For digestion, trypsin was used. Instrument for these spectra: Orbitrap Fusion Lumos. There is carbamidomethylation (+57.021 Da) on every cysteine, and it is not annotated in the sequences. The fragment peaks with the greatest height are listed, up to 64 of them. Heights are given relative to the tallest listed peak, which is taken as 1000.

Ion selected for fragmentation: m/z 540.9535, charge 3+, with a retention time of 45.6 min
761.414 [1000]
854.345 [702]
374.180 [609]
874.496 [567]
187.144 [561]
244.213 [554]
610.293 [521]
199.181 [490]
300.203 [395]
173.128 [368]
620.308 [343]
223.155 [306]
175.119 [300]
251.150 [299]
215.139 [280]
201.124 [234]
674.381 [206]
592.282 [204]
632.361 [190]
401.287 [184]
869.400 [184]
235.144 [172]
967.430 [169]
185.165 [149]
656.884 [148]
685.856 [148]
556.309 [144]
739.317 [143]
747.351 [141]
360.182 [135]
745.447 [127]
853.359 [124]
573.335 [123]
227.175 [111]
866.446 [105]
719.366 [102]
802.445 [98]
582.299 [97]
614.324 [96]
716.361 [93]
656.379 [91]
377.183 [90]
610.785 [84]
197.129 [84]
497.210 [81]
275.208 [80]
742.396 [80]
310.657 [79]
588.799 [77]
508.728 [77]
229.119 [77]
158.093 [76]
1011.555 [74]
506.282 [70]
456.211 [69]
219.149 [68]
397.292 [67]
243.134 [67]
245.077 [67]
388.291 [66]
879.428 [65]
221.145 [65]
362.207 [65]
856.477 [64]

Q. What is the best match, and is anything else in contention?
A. HLNSSAHISTGDLLR
Conf.: 99%

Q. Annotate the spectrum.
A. 761.41 is y7 | 374.18 is b7++ | 874.50 is y8 | 610.29 is b6 | 199.18 is internal-LL-CO | 173.13 is internal-IS-CO | 223.16 is a2 | 175.12 is y1 | 251.15 is b2 | 201.12 is internal-IS | 674.38 is y6 | 592.28 is b6-H2O | 401.29 is y3 | 685.86 is y13++ | 556.31 is y5-NH3 | 747.35 is b7 | 573.34 is y5 | 227.18 is internal-LL | 582.30 is a6 | 610.79 is b12++ | 742.40 is y14++ | 229.12 is internal-DL | 158.09 is y1-NH3 | 1011.56 is y9 | 506.28 is y9++

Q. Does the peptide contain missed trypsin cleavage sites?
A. No, none.

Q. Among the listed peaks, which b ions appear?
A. b2, b6, b7 and b12.